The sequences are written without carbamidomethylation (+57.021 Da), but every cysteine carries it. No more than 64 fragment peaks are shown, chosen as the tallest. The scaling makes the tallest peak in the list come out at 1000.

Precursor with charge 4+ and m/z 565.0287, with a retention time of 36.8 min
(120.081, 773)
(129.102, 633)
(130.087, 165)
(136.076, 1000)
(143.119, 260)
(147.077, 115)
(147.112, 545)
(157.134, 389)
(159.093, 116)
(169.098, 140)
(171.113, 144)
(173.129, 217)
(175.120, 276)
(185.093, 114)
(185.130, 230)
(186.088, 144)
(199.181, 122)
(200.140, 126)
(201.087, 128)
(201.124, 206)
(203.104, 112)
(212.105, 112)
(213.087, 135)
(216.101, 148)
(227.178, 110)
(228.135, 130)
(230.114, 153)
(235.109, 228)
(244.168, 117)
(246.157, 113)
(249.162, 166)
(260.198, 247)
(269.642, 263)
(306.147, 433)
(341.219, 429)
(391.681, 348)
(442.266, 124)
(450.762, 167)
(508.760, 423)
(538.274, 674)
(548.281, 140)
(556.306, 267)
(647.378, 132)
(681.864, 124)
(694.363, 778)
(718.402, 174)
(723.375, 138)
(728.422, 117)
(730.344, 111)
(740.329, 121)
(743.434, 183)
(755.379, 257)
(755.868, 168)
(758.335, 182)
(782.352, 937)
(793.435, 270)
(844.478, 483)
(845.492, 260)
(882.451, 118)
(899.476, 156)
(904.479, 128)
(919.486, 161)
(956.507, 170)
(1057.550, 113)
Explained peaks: 175.120 -> y1+ +R; 538.274 -> y4+ +PEH; 269.642 -> y4++; 694.363 -> y6+ +GV; 793.435 -> y7+ +V; 956.507 -> y8+ +Y; 1057.550 -> y9+ +T; 758.335 -> b7+; 212.105 -> y3-H2O++; 740.329 -> b7-H2O+; 730.344 -> a7+; 230.114 -> internal AGT; 136.076 -> immonium Y
Match: LTHMGSMVTNAGTYVGVPEHR [fairly high]
Modified residues: none | Molecular formula: C96H153N29O30S2 | Monoisotopic mass: 2256.0780 Da | Backbone bonds with an ion: 7 of 20 | Precursor neutral mass: 2256.086 Da | Residues whose order the peaks leave open: L1-M7, V8-G12, G16-V17, P18-H20

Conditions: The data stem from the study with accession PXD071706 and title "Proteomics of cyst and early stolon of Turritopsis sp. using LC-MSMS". Sample details: organism: Turritopsis sp; material: cyst; treatment: mechanical injury. Digested with trypsin. Acquisition: HCD on LTQ Orbitrap.